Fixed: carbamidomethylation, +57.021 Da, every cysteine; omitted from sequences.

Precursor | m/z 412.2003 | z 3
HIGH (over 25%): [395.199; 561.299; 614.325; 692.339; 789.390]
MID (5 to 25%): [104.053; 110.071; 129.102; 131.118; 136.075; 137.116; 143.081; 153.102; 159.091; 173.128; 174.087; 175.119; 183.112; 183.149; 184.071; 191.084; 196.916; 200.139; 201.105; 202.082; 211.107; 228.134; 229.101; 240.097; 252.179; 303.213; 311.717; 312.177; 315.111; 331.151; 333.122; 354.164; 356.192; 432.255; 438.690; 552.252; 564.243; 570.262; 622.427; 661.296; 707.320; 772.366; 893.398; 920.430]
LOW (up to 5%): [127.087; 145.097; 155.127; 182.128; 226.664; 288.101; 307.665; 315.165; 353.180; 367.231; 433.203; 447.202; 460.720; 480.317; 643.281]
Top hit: LNSMPMEERK (firm)
Chemical formula: C50H87N15O17S2; Error: -4.5 ppm; Bond coverage: 7 of 9; Protein: Protein SDA1 homolog (SDAD1, Q9NVU7); Residues: 530-539; Protein's organism: Homo sapiens; Residues the ladder does not order: L1-N2, R9-K10
Peak labels: 789.390: y6 | 395.199: y6 2+ | 561.299: y4 | 692.339: y5 | 104.053: M immonium | 202.082: int NS | 432.255: y3 | 552.252: y9-H2O 2+ | 228.134: b2 | 201.105: int MP-CO | 129.102: y1-H2O | 174.087: int NS-CO | 200.139: a2 | 211.107: b2-NH3 | 184.071: int NS-H2O | 920.430: y7 | 315.111: int NSM-H2O | 333.122: int NSM | 229.101: int MP | 772.366: y6-NH3 | 303.213: y2 | 460.720: y7 2+ | 643.281: int PMEER | 315.165: b3

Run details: Sampled organism(s): Homo sapiens. Conditions of this sample: strain: HEK293; material: cells; extract: total proteome; method: SILAC labelling; fraction: 02. Cleaved with trypsin. Fragmentation: HCD.